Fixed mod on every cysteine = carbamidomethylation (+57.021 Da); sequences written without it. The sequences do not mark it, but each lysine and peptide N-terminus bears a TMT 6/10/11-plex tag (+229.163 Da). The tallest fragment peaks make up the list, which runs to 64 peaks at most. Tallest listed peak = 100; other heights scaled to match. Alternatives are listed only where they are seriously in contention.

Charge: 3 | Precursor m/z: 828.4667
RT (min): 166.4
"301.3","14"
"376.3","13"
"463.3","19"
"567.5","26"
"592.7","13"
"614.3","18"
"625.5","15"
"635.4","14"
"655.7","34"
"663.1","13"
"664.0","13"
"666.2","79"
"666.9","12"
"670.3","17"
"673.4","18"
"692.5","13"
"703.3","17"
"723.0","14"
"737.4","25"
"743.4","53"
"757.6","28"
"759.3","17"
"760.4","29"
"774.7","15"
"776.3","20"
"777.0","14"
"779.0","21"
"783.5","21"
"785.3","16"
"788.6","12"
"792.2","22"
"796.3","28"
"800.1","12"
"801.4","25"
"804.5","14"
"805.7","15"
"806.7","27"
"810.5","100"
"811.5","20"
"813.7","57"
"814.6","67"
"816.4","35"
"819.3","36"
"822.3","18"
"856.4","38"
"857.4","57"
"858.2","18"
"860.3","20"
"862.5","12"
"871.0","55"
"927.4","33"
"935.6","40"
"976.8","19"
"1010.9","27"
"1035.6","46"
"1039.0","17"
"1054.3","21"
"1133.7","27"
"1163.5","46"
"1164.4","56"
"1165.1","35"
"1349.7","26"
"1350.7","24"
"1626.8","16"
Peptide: AIAEELAPERGFLPPASEK
Reliability: confident, 98%
PTMs: only the fixed ones
Chemical formula: C107[13C]8H185N25[15N]2O33
Calculated mass: 2482.3837 Da
Assigned peaks: {"b(1)": 301.3, "y(1)": 376.3, "b(4)": 614.3, "b(10)^2+": 655.7, "y(10)^2+": 666.2, "b(5)": 743.4, "b(12)^2+": 757.6, "y(5)": 760.4, "y(12)^2+": 779.0, "y(13)^2+": 814.6, "b(6)": 856.4, "y(6)": 857.4, "y(14)^2+": 871.0, "b(7)": 927.4, "y(15)^2+": 935.6, "y(17)^2+": 1035.6, "b(11)-17": 1349.7, "b(11)-17 13C": 1350.7, "b(13)": 1626.8}

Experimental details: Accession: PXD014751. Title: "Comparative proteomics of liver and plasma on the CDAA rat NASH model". The sample was taken from Rattus norvegicus. Sample conditions: strain: Han Wistar (RjHan:WI); time: 12 weeks on diet; diet: CDAA and CSAA animals mixed in one TMT plex. Digestion was done with trypsin. Acquisition details: instrument Orbitrap Fusion Lumos, fragmentation CID. Fragment tolerance: 0.5 m/z.